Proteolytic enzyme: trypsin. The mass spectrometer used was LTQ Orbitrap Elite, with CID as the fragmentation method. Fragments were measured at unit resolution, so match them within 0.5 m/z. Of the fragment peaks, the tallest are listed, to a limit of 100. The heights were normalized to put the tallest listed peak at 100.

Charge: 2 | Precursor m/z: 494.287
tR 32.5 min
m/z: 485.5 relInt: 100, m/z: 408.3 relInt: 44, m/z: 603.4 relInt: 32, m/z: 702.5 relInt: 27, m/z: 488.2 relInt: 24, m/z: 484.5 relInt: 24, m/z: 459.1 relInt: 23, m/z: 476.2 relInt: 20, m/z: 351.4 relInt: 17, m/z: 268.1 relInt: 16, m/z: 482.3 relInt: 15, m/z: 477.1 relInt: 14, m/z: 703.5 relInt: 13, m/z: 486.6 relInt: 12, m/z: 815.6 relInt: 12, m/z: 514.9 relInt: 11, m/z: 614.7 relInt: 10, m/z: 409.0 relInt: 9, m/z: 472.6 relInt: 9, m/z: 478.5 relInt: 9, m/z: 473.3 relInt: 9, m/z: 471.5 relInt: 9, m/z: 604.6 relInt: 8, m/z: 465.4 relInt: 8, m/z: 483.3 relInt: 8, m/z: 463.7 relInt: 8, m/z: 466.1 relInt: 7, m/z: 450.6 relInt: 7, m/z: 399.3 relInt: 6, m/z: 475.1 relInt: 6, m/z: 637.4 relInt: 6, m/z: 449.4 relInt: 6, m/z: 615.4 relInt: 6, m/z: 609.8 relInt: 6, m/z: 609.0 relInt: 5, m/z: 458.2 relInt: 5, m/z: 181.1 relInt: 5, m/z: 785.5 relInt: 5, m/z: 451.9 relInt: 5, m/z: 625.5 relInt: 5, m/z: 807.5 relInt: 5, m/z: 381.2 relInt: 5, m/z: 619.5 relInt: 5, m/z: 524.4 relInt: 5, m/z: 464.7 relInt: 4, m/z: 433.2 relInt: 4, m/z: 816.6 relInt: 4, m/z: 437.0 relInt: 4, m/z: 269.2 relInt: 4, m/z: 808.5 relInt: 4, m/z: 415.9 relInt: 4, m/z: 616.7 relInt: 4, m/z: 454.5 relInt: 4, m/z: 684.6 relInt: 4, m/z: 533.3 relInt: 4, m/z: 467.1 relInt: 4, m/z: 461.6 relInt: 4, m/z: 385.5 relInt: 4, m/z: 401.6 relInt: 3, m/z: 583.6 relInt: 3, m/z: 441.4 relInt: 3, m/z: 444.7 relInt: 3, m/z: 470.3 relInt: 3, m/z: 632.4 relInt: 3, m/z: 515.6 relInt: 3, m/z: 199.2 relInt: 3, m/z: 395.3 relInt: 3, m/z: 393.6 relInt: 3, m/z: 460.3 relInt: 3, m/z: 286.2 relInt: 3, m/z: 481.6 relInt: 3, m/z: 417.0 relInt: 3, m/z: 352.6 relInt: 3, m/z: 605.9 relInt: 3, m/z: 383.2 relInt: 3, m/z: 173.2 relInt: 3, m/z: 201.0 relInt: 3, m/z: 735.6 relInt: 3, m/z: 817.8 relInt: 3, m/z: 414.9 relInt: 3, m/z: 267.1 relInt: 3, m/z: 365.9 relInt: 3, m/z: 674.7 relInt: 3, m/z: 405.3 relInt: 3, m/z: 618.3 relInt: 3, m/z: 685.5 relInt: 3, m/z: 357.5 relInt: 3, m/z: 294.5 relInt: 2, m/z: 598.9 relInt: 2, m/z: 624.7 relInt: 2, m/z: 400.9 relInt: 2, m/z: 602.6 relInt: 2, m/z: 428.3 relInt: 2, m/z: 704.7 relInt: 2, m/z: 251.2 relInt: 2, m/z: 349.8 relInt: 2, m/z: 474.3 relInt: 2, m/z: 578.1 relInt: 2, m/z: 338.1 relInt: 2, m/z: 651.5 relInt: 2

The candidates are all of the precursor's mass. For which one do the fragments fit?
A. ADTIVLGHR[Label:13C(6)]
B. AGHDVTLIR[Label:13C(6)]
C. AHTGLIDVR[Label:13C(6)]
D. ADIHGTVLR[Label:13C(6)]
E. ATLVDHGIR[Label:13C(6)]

The answer is E. b and y ions that find a matching peak: 6 for A, 5 for B, 4 for C, 7 for D and 14 for E.

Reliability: almost certain, 99%
Interpreted peaks: b2 at 173.2, b3-H2O at 268.1, b3 at 286.2, y3 at 351.4, b4 at 385.5, y7^2 at 408.3, y8^2 at 459.1, y4-NH3 at 471.5, b5-H2O at 482.3, precursor-H2O^2 at 485.5, y4 at 488.2, y5 at 603.4, y5+i at 604.6, b6 at 637.4, y6 at 702.5, y6+i at 703.5, b8 at 807.5, y7 at 815.6, y7+i at 816.6